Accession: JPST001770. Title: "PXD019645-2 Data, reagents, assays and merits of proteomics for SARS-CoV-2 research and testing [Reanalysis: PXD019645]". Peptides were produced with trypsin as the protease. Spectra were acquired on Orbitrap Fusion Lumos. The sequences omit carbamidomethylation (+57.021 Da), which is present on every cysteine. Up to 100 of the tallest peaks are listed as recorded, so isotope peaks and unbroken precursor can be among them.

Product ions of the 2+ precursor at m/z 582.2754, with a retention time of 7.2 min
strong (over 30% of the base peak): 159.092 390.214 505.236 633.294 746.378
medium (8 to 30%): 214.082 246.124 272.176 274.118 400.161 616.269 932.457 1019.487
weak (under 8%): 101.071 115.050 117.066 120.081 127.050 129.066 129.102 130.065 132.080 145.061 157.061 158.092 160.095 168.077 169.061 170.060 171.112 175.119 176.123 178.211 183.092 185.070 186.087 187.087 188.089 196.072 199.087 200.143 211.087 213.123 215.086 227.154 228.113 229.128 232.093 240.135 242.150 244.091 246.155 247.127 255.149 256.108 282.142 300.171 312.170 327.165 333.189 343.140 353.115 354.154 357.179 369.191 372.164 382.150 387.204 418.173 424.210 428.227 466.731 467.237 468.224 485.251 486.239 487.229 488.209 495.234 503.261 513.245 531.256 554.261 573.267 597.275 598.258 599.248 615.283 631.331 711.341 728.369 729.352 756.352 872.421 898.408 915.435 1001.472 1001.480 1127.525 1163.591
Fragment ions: 175.119 y1 +R, 246.155 y2 +A, 333.189 y3 +S, 505.236 y5 +DG, 633.294 y6 +Q, 746.378 y7 +L, 932.457 y8 +W, 466.731 y8++, 1019.487 y9 +S, 145.061 b2 +GS, 232.093 b3 +S, 418.173 b4 +W, 531.256 b5 +L, 158.092 y1-NH3, 229.128 y2-NH3, 487.229 y5-H2O, 488.209 y5-NH3, 615.283 y6-H2O, 616.269 y6-NH3, 728.369 y7-H2O, 729.352 y7-NH3, 915.435 y8-NH3, 1001.480 y9-H2O, 127.050 b2-H2O, 214.082 b3-H2O, 400.161 b4-H2O, 513.245 b5-H2O, 117.066 a2, 503.261 a5, 573.267 parent-H2O++, 242.150 internal LQ, 244.091 internal QD, 246.124 internal SW-CO, 256.108 internal SW-H2O, 272.176 internal WL-CO, 274.118 internal SW, 300.171 internal WL, 357.179 internal LQD, 369.191 internal SWL-H2O, 387.204 internal SWL, 428.227 internal WLQ, 101.071 immonium Q, 159.092 immonium W, 160.095 immonium W isotope, 176.123 y1 isotope, 215.086 b3-H2O isotope, 247.127 internal SW-CO isotope
Call: GSSWLQDGSAR
Confidence in the match: 99%
Not ruled out: none
Modified residues: none; Chemical formula: C48H74N16O18; Calculated monoisotopic mass: 1162.5367 Da; Share of listed intensity explained: 79%; Bond coverage: 8 of 10; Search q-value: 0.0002; Neutral mass: 1162.536 Da; Order not fixed by the main ion series: G1-S2, D7-G8